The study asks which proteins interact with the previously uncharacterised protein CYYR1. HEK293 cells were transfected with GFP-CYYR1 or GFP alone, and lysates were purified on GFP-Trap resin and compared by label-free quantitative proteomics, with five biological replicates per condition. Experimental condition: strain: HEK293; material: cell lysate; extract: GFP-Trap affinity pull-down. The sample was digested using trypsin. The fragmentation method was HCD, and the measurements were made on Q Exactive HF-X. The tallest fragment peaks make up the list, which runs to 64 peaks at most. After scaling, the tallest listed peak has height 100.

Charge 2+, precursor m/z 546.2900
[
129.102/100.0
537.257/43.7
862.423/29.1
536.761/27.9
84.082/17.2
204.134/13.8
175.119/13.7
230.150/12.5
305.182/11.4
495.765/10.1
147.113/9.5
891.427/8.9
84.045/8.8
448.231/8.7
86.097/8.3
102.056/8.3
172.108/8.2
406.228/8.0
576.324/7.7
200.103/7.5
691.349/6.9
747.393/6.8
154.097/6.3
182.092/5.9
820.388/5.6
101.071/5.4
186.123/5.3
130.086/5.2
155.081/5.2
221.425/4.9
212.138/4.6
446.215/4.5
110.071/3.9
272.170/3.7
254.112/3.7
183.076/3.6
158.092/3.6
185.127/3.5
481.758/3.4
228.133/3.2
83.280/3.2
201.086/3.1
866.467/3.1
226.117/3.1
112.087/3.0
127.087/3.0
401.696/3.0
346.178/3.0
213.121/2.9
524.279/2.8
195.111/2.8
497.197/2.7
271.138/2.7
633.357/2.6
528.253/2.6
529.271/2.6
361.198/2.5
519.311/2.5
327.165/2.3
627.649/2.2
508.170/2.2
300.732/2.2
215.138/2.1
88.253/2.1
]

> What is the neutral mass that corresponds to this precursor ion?
Result 1090.565 Da; calc: (m/z − 1.00728) × 2.

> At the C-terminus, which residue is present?
Lysine (K)

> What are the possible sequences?
TKDNNLTTGK
Reliability: confident

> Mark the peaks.
| m/z | ion |
|---|---|
| 147.113 | y1 |
| 204.134 | y2 |
| 305.182 | y3 |
| 406.228 | y4 |
| 519.311 | y5 |
| 633.357 | y6 |
| 747.393 | y7 |
| 862.423 | y8 |
| 495.765 | y9^2 |
| 230.150 | b2 |
| 129.102 | y1-H2O |
| 130.086 | y1-NH3 |
| 186.123 | y2-H2O |
| 212.138 | b2-H2O |
| 213.121 | b2-NH3 |
| 327.165 | b3-H2O |
| 84.082 | immonium K-NH3 |
| 86.097 | immonium L/I |

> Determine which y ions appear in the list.
y1, y2, y3, y4, y5, y6, y7, y8 and y9.

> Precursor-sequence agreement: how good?
By calculation the m/z is 546.2882, which means an error of +3.3 ppm.

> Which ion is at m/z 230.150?
The m/z 230.150 peak is b2, meaning the first 2 residues (TK), charge 1+.

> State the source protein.
CTP synthase 1 (CTPS1, P17812), residues 83 to 92.